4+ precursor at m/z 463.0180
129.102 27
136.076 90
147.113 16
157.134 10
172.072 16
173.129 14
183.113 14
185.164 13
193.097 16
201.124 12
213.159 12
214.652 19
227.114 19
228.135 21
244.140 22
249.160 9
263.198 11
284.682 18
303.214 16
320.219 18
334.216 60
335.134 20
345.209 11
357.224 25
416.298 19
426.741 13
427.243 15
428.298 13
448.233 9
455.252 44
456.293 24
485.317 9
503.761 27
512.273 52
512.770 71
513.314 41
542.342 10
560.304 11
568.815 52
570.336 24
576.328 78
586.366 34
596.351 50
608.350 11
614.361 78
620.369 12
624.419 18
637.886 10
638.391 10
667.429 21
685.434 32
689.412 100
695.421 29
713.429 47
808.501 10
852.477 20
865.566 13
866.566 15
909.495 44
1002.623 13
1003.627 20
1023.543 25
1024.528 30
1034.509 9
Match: SRLVGTVLNGYLC(+57.02)LRK
Posterior probability: 99%
Calculated mass: 1848.0404 Da
Error: +1.4 ppm
Share of listed intensity explained: 72%
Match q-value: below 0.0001
Precursor neutral mass: 1848.043 Da
Order taken from the database: S1-R2
Assigned peaks:
y1-H2O: 129.102
Imm-Y: 136.076
y1: 147.113
int NG: 172.072
int TV-CO: 173.129
int TV-H2O: 183.113
int LV-CO: 185.164
int TV: 201.124
int LV: 213.159
b2-NH3: 227.114
int LN: 228.135
b2: 244.140
y2: 303.214
int NGY: 335.134
y5^2: 345.209
b3: 357.224
y3: 416.298
y6^2: 426.741
a4: 428.298
y7^2: 455.252
b4: 456.293
a5: 485.317
y8-NH3^2: 503.761
y8^2: 512.273
b5: 513.314
y9-NH3^2: 560.304
y9^2: 568.815
y4: 576.328
a6: 586.366
b6-H2O: 596.351
b6: 614.361
a7: 685.434
y5: 689.412
b7-H2O: 695.421
b7: 713.429
b8-H2O: 808.501
y6: 852.477
y7: 909.495
y8: 1023.543

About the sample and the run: Protein digestion was performed with trypsin. Spectra from Orbitrap Exploris 480, fragmentation method HCD.